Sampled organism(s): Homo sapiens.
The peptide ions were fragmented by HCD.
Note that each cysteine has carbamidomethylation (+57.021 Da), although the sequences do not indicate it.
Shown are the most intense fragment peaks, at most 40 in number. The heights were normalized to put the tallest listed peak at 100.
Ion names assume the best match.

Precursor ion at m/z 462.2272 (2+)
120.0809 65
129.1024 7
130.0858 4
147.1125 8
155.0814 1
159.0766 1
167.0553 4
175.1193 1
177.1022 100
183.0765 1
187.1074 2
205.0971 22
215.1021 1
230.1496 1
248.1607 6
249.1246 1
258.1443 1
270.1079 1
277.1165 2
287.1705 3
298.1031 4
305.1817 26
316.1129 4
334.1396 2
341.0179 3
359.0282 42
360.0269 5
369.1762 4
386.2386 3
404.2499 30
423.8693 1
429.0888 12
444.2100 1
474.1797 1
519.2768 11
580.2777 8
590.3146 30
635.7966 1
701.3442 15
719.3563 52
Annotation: 147.1125 -> y1+ +K, 248.1607 -> y2+ +T, 305.1817 -> y3+ +G, 404.2499 -> y4+ +V, 519.2768 -> y5+ +D, 590.3146 -> y6+ +A, 719.3563 -> y7+ +E, 205.0971 -> b2+ +GF, 334.1396 -> b3+ +E, 129.1024 -> y1-H2O+, 130.0858 -> y1-NH3+, 230.1496 -> y2-H2O+, 287.1705 -> y3-H2O+, 386.2386 -> y4-H2O+, 701.3442 -> y7-H2O+, 177.1022 -> a2+, 159.0766 -> GT internal, 187.1074 -> DV-CO internal, 215.1021 -> DV internal, 249.1246 -> FE-CO internal, 258.1443 -> VGT internal, 277.1165 -> FE internal, 298.1031 -> EAD-H2O internal, 316.1129 -> EAD internal, 120.0809 -> imm. F
Best hit: GFEADVGTK
Est. probability: 99%
Other possibilities: none
Modifications: none
Matched intensity: 82%
Species: Homo sapiens